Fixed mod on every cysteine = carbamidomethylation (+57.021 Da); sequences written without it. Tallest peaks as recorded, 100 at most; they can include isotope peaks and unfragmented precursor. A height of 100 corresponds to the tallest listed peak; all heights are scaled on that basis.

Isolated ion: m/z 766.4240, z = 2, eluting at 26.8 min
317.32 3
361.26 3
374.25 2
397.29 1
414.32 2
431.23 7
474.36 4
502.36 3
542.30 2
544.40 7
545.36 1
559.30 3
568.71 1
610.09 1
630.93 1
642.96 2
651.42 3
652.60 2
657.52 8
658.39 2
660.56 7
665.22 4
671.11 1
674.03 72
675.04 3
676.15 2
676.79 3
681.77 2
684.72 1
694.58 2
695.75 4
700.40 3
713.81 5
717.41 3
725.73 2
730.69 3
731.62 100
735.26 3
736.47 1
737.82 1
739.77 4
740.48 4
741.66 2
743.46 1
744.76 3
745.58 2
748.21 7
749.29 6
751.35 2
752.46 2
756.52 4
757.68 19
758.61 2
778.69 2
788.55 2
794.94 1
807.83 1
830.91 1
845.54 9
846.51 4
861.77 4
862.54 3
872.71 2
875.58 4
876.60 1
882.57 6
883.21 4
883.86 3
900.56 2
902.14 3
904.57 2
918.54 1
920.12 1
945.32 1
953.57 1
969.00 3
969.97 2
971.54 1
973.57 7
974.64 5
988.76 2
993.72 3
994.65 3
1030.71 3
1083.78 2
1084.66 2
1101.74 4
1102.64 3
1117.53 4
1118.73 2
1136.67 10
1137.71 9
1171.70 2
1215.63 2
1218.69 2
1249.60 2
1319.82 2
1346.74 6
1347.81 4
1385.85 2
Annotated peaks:
mz,ion
361.26,y2
474.36,y3
542.30,b5-NH3
559.30,b5
657.52,y5-NH3
658.39,y5-NH3 13C
674.03,y11 2+
757.68,precursor-H2O 2+
788.55,y6
845.54,y7
846.51,y7 13C
973.57,y8
974.64,y8 13C
1136.67,y9
1137.71,y9 13C
1171.70,b11
1346.74,y11
1347.81,y11 13C
Possible sequences:
1. GKPLYQGNSILWR, probability 0.99
Molecular formula: C71H110N20O18 | Calculated monoisotopic mass: 1530.8307 Da | Backbone bonds with an ion: 7 of 12 | Measured neutral mass: 1530.833 Da | Residues whose order the peaks leave open: G1-K2, P3-L4, N8-I10, W12-R13

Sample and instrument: The specimen is from Eubacterium limosum. Recorded for this sample: strain: ATCC 8486; material: cells; medium: defined medium with 50 mM proline betaine; treatment: growth substrate proline betaine. Peptides were produced with trypsin as the protease. Data acquired on Orbitrap Fusion. Fragment m/z values are accurate only to about 0.5.